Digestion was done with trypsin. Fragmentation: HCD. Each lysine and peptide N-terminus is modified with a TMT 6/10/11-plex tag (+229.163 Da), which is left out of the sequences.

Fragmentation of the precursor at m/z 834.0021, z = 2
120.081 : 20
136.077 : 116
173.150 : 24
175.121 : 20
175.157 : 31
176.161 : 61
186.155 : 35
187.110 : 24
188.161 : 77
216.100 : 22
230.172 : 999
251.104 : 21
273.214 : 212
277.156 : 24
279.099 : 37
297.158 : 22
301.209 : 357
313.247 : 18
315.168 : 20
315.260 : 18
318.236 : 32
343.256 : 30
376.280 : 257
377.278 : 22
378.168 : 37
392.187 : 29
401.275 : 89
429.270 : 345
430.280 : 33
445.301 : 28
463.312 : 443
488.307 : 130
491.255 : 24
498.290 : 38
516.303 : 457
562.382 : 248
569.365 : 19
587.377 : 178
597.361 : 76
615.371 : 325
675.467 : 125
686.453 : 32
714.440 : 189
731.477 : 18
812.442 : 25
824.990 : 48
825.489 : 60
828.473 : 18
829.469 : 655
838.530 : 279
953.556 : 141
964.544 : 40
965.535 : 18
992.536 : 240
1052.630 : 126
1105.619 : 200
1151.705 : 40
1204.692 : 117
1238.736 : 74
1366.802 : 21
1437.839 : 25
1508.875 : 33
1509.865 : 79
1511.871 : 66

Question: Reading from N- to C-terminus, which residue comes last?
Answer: The residue is lysine (K).

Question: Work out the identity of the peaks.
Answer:
m/z 136.08: Y immonium
m/z 187.11: internal-SV
m/z 216.10: internal-QS
m/z 230.17: tag ion
m/z 251.10: internal-DY-CO
m/z 273.21: a1
m/z 277.16: internal-YL
m/z 279.10: internal-DY
m/z 297.16: internal-QSV-H2O
m/z 301.21: b1
m/z 315.17: internal-QSV
m/z 376.28: y1
m/z 378.17: internal-VDY
m/z 392.19: internal-DYL
m/z 401.28: a2
m/z 429.27: b2
m/z 445.30: y2-H2O
m/z 463.31: y2
m/z 488.31: a3
m/z 491.26: internal-VDYL
m/z 498.29: b3-H2O
m/z 516.30: b3
m/z 562.38: y3
m/z 587.38: a4
m/z 597.36: b4-H2O
m/z 615.37: b4
m/z 675.47: y4
m/z 714.44: b5
m/z 812.44: b6-NH3
m/z 824.99: prec-H2O^2+
m/z 825.49: prec-NH3^2+
m/z 829.47: b6
m/z 838.53: y5
m/z 953.56: y6
m/z 964.54: a7
m/z 992.54: b7
m/z 1052.63: y7
m/z 1105.62: b8
m/z 1151.71: y8
m/z 1204.69: b9
m/z 1238.74: y9
m/z 1366.80: y10

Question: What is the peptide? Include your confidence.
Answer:
* AQSVVDYLVSK	high

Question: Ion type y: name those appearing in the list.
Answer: y1, y2, y3, y4, y5, y6, y7, y8, y9 and y10.

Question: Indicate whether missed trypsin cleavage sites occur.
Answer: No, none.

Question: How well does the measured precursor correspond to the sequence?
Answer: Calc. m/z 833.9926, error +11.3 ppm.